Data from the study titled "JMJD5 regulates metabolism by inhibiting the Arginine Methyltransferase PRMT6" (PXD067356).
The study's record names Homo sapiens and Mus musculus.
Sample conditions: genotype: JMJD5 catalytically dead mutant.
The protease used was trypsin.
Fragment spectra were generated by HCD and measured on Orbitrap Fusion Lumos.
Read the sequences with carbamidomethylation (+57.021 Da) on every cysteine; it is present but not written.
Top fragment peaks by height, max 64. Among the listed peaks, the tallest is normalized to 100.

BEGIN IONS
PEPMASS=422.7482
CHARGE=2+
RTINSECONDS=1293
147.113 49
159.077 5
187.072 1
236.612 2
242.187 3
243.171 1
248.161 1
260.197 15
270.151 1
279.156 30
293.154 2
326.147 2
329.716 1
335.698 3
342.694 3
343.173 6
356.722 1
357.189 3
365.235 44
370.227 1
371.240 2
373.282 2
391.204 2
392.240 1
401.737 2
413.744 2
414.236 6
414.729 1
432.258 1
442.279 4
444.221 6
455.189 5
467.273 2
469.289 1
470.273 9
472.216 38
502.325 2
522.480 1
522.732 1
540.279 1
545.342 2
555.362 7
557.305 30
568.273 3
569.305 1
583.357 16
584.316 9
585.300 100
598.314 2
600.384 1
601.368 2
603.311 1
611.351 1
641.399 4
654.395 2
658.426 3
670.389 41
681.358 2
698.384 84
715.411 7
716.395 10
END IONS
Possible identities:
1. DAREILK	0.99
Modified residues: none
Chemical formula: C36H65N11O12
Theoretical neutral mass: 843.4814 Da
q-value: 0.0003
Taxon: Homo sapiens
Observed mass: 843.482 Da
Residues the ladder does not order: none
Explained peaks: 147.113 y1, 159.077 a2, 187.072 b2, 236.612 b4(2+), 242.187 y2-H2O, 243.171 y2-NH3, 260.197 y2, 293.154 b5(2+), 326.147 b3-NH3, 329.716 y5(2+), 343.173 b3, 356.722 y6-NH3(2+), 357.189 int. ARE, 365.235 y6(2+), 373.282 y3, 413.744 prec-H2O(2+), 414.236 prec-NH3(2+), 444.221 a4, 455.189 b4-NH3, 470.273 int. AREI, 472.216 b4, 502.325 y4, 557.305 a5, 568.273 b5-NH3, 585.300 b5, 641.399 y5-NH3, 658.426 y5, 670.389 a6, 681.358 b6-NH3, 698.384 b6